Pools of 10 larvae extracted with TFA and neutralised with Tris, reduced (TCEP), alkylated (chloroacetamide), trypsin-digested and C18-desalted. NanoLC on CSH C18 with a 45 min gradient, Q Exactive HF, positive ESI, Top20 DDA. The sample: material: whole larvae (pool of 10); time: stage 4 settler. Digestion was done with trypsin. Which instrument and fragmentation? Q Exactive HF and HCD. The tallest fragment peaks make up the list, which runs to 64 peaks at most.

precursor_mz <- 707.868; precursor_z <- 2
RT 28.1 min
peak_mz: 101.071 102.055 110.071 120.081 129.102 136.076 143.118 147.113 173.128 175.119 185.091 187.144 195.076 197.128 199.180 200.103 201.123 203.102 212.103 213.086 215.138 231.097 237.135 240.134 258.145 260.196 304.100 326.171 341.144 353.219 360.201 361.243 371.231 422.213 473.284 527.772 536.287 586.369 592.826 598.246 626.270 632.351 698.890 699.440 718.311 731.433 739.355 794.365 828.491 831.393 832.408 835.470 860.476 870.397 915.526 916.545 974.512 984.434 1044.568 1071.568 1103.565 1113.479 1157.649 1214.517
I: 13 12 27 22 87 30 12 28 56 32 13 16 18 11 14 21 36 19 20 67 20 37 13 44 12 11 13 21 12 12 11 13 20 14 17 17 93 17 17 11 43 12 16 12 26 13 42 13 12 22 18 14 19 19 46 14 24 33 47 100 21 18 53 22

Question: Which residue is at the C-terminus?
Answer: K, lysine.

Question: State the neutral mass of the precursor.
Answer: Taking the proton mass 1.00728 off the m/z and then multiplying by 2 gives 1413.721 Da.

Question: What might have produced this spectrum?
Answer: ETLPNEQELTIK - 0.90

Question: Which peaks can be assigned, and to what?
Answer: imm. Q (101.071); a1 (102.055); y1-18 (129.102); y1 (147.113); a2 (203.102); b2-18 (213.086); b2 (231.097); y2 (260.196); b3-18 (326.171); int PNE (341.144); y3 (361.243); y9-17(2+) (527.772); y9(2+) (536.287); y10(2+) (592.826); int PNEQE (598.246); y6 (731.433); b7-18 (794.365); y7 (860.476); y8 (974.512); y9 (1071.568)
Probable co-eluting peptide: SLTENMIC(cam)AGYR (2+), giving y1 (175.119); b2 (201.123); y5 (626.270); y6 (739.355); y7 (870.397); y8 (984.434); y9 (1113.479)